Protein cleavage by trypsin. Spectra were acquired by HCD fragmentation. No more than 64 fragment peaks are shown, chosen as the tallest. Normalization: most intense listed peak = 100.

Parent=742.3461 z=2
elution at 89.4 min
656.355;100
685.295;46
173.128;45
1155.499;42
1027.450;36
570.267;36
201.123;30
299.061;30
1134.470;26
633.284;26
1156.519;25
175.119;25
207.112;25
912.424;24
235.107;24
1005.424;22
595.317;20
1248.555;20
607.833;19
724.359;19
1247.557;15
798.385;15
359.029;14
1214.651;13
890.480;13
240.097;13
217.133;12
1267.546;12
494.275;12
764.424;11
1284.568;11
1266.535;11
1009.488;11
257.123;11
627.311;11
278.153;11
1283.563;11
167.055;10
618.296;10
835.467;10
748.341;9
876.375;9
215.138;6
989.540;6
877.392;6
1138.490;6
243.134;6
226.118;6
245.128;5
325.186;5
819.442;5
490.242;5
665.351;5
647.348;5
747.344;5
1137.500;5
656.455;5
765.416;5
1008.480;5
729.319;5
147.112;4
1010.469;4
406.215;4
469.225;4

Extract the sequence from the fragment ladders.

With a charge of 2+, the precursor at m/z 742.3461 amounts to 1482.678 Da as a neutral molecule.

Here is the y series, read from the C-terminus and starting from water plus a proton (19.018):
y1 175.119: +156.101 = R
y3 469.225: +294.106 = possibly F + M(+15.99), or M + Y
y4 570.267: +101.042 = T
y5 685.295: +115.028 = D
y6 798.385: +113.090 = L/I
y7 912.424: +114.039 = N
y8 1027.450: +115.026 = D
y9 1155.499: +128.049 = Q
y10 1283.563: +128.064 = Q
Mass difference, last y ion to MH+: 200.12 = possibly L/I + S, or T + V

These steps get as far as [gap 200.12]QQDNLDT[gap 294.106]R, leaving the gaps open. Any L could be I.

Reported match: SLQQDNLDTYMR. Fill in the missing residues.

200.12: SL, 200.116 by calculation
294.106: YM, 294.104 by calculation
Peptide mass: 1482.677 Da (calculated).

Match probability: 0.99
Matched peaks: 173.128 a2, 175.119 y1, 201.123 b2, 469.225 y3, 570.267 y4, 633.284 y10-H2O^2, 685.295 y5, 798.385 y6, 912.424 y7, 1027.450 y8, 1137.500 y9-H2O, 1138.490 y9-NH3, 1155.499 y9, 1266.535 y10-NH3, 1267.546 y10-NH3 13C, 1283.563 y10, 1284.568 y10 13C
Probable co-eluting peptide: AYLEEEEQWER (2+, m/z 741.33): 235.107 b2, 490.242 y3, 618.296 y4, 747.344 y5, 1005.424 y7, 1134.470 y8, 1247.557 y9